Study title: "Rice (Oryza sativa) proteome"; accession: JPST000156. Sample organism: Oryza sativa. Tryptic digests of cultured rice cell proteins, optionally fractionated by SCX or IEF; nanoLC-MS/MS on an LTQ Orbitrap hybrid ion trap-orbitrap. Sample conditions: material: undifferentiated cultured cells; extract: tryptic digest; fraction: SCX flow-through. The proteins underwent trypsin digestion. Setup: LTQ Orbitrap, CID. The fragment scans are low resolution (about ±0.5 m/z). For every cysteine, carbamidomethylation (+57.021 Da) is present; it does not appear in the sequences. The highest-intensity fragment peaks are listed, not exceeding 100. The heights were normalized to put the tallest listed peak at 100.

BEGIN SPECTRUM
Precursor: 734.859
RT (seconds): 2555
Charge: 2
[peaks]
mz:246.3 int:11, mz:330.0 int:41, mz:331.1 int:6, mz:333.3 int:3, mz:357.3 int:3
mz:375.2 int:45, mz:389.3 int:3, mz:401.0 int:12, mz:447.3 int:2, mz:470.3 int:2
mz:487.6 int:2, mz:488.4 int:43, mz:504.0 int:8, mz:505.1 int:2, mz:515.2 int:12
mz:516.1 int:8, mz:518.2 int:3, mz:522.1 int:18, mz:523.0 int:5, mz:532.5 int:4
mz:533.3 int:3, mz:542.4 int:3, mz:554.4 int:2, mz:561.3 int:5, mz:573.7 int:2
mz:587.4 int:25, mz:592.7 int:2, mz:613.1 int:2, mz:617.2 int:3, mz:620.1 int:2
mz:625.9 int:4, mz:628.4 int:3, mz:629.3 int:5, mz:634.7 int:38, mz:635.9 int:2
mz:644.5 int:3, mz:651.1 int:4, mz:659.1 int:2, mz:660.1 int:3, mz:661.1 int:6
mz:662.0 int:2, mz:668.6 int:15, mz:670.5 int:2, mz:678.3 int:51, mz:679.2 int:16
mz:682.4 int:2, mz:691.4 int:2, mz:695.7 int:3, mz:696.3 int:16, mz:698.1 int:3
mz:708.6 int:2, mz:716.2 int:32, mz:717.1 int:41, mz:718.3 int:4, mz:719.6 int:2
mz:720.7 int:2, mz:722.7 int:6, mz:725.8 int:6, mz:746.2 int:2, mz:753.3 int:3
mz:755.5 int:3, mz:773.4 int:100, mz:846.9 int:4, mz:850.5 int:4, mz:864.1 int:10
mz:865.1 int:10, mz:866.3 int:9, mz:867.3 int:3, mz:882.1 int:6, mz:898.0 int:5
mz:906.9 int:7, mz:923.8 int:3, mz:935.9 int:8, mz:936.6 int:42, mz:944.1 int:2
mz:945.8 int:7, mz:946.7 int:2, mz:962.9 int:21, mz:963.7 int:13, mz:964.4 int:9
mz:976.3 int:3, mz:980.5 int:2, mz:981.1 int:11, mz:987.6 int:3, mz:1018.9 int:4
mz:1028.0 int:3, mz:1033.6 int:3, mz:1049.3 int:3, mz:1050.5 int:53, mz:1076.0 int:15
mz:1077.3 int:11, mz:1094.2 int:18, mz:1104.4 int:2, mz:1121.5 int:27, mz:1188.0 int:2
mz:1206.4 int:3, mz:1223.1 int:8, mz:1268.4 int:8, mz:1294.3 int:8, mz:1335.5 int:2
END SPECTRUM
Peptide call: EAFANYGEVIEAR, 0.99
Mods: none | Elemental formula: C65H97N17O22 | Monoisotopic mass: 1467.6994 Da | Share of listed intensity explained: 57% | Backbone bonds with an ion: 10 of 12 | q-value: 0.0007 | Residues the ladder does not order: E1-A2, A12-R13
Fragment ions:
y2: 246.3
b3-H2O: 330.0
y3-H2O: 357.3
y3: 375.2
b4-H2O: 401.0
y4-H2O: 470.3
y4: 488.4
b5-H2O: 515.2
y5: 587.4
y11++: 634.7
b6-H2O: 678.3
b6-H2O isotope: 679.2
b6: 696.3
y6: 716.2
b7: 753.3
y7-H2O: 755.5
y7: 773.4
y8: 936.6
b9-NH3: 964.4
y9-NH3: 1033.6
y9: 1050.5
y10: 1121.5